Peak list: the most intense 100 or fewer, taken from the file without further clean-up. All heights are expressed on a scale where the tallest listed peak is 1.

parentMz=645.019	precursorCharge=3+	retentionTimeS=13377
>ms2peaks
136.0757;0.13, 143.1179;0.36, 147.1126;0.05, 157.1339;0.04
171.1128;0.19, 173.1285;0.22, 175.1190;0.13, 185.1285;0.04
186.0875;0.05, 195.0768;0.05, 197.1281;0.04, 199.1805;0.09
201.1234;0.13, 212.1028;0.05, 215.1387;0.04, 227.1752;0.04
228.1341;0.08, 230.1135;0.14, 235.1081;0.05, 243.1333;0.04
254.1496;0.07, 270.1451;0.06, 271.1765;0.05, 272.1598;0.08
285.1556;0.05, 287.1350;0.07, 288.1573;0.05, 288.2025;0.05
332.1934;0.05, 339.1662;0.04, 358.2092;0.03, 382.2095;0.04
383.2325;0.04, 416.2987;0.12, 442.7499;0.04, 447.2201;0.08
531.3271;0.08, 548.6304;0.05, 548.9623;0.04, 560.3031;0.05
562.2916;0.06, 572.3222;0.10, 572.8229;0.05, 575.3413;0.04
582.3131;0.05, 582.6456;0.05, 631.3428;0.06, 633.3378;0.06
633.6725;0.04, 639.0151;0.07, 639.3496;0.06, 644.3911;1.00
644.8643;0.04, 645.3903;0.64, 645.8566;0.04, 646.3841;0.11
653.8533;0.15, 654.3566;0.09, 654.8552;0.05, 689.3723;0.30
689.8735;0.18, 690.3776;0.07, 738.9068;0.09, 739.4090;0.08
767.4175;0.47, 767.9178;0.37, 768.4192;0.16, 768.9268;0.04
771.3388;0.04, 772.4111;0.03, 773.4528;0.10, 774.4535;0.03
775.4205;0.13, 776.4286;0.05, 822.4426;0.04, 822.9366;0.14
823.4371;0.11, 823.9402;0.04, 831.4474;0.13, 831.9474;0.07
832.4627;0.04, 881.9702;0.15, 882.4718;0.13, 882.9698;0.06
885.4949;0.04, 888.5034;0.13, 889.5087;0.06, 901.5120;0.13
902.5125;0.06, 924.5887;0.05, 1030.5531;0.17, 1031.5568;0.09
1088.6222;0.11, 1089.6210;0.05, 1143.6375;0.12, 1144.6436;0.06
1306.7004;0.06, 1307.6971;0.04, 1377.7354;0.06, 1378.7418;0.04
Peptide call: GLTQGVAYLEQEIDKLR (prob. 99%)
Formula: C85H141N23O28
Matched intensity: 60%
Backbone bonds with an ion: 14 of 16
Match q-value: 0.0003
Order not shown by the fragments: G1-L2, E12-I13
Ion assignments: 136.0757: immonium Y | 143.1179: a2 | 171.1128: b2 | 175.1190: y1 | 186.0875: QG internal | 197.1281: LT-H2O internal | 212.1028: TQ-H2O internal | 215.1387: LT internal | 228.1341: GVA internal | 230.1135: TQ internal | 235.1081: AY internal | 243.1333: LE internal | 254.1496: b3-H2O | 271.1765: y2-NH3 | 272.1598: b3 | 285.1556: QGV internal | 287.1350: TQG internal | 288.2025: y2 | 382.2095: b4-H2O | 416.2987: y3 | 442.7499: y7-NH3^2+ | 531.3271: y4 | 572.3222: y9^2+ | 572.8229: y9^2+ iso1 | 639.0151: p-H2O^3+ | 639.3496: p-H2O^3+ iso1 | 653.8533: y10^2+ | 654.3566: y10^2+ iso1 | 654.8552: y10^2+ iso2 | 689.3723: y11^2+ | 689.8735: y11^2+ iso1 | 690.3776: y11^2+ iso2 | 738.9068: y12^2+ | 739.4090: y12^2+ iso1 | 767.4175: y13^2+ | 767.9178: y13^2+ iso1 | 768.4192: y13^2+ iso2 | 768.9268: y13^2+ iso3 | 773.4528: y6 | 774.4535: y6 iso1 | 822.4426: y14-H2O^2+ | 822.9366: y14-NH3^2+ | 823.4371: y14-NH3^2+ iso1 | 823.9402: y14-NH3^2+ iso2 | 831.4474: y14^2+ | 831.9474: y14^2+ iso1 | 881.9702: y15^2+ | 882.4718: y15^2+ iso1 | 882.9698: y15^2+ iso2 | 901.5120: y7 | 902.5125: y7 iso1 | 1030.5531: y8 | 1031.5568: y8 iso1 | 1143.6375: y9 | 1144.6436: y9 iso1 | 1306.7004: y10 | 1307.6971: y10 iso1 | 1377.7354: y11 | 1378.7418: y11 iso1

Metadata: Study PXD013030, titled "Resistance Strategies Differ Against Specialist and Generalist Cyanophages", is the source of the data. Sample conditions: organism: Synechococcus; treatment: cyanophage infection. The proteins underwent trypsin digestion. Spectra were recorded on Q Exactive using HCD fragmentation.